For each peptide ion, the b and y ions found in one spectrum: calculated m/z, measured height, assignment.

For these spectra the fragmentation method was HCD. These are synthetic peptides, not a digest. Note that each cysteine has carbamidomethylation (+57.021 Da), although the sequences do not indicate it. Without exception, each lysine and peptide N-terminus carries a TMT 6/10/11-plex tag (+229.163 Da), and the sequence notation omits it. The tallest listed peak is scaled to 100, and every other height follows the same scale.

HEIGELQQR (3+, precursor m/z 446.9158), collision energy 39
175.119 : 23 (y1+);
184.118 : 13 (b1++);
248.639 : 22 (b2++);
303.178 : 14 (y2+);
305.182 : 4 (b3++);
333.692 : 8 (b4++);
367.229 : 100 (b1+);
398.214 : 4 (b5++);
431.236 : 27 (y3+);
496.272 : 88 (b2+);
544.320 : 35 (y4+);
609.356 : 7 (b3+);
666.377 : 11 (b4+);
673.363 : 11 (y5+);
730.384 : 65 (y6+);
795.420 : 12 (b5+);
843.468 : 5 (y7+)

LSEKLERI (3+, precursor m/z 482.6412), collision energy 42
132.102 : 7 (y1+);
288.203 : 28 (y2+);
343.254 : 25 (b1+);
417.246 : 9 (y3+);
430.286 : 21 (b2+);
444.297 : 9 (y5++);
458.797 : 100 (b4++);
515.339 : 40 (b5++);
530.330 : 4 (y4+);
552.335 : 36 (y7++);
559.329 : 24 (b3+);
579.860 : 72 (b6++)

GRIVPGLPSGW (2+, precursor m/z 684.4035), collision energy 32
205.097 : 11 (y1+);
262.119 : 16 (y2+);
349.151 : 9 (y3+);
376.753 : 2 (b5++);
405.263 : 6 (b6++);
443.293 : 3 (b2+);
446.203 : 80 (y4+);
461.805 : 28 (b7++);
510.332 : 21 (b8++);
553.848 : 28 (b9++);
556.377 : 5 (b3+);
559.287 : 4 (y5+);
582.359 : 28 (b10++);
655.445 : 31 (b4+);
713.362 : 29 (y7+);
752.498 : 1 (b5+);
809.519 : 17 (b6+);
812.430 : 2 (y8+);
922.604 : 100 (b7+);
1106.688 : 8 (b9+);
1163.710 : 11 (b10+)

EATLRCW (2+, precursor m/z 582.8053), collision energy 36
205.097 : 33 (y1+);
359.213 : 43 (b1+);
365.128 : 52 (y2+);
400.745 : 100 (b5++);
430.250 : 22 (b2+);
480.760 : 22 (b6++);
531.298 : 68 (b3+);
644.382 : 53 (b4+);
735.361 : 9 (y5+);
806.398 : 48 (y6+)

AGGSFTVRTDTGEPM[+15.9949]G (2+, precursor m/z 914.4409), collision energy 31
223.075 : 3 (y2+);
301.207 : 17 (b1+);
320.127 : 46 (y3+);
358.229 : 5 (b2+);
415.250 : 4 (b3+);
502.282 : 5 (b4+);
503.288 : 5 (b8++);
607.239 : 3 (y6+);
611.325 : 78 (b10++);
649.351 : 4 (b5+);
661.849 : 7 (b11++);
690.359 : 9 (b12++);
750.398 : 8 (b6+);
754.881 : 100 (b13++);
803.407 : 11 (b14++);
849.467 : 7 (b7+);
876.925 : 9 (b15++);
979.415 : 4 (y9+);
1005.568 : 3 (b8+);
1179.531 : 2 (y11+);
1221.642 : 6 (b10+);
1508.754 : 14 (b13+);
1527.674 : 5 (y15+)

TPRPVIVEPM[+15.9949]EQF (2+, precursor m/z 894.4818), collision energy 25
166.086 : 2 (y1+);
294.145 : 9 (y2+);
331.218 : 19 (b1+);
423.187 : 4 (y3+);
561.348 : 14 (b8++);
584.372 : 4 (b3+);
609.874 : 3 (b9++);
667.276 : 52 (y5+);
683.392 : 11 (b10++);
729.376 : 3 (y12++);
747.913 : 37 (b11++);
796.318 : 5 (y6+);
811.942 : 100 (b12++);
992.645 : 12 (b7+);
1121.688 : 50 (b8+);
1365.776 : 5 (b10+);
1457.746 : 7 (y12+);
1494.819 : 6 (b11+)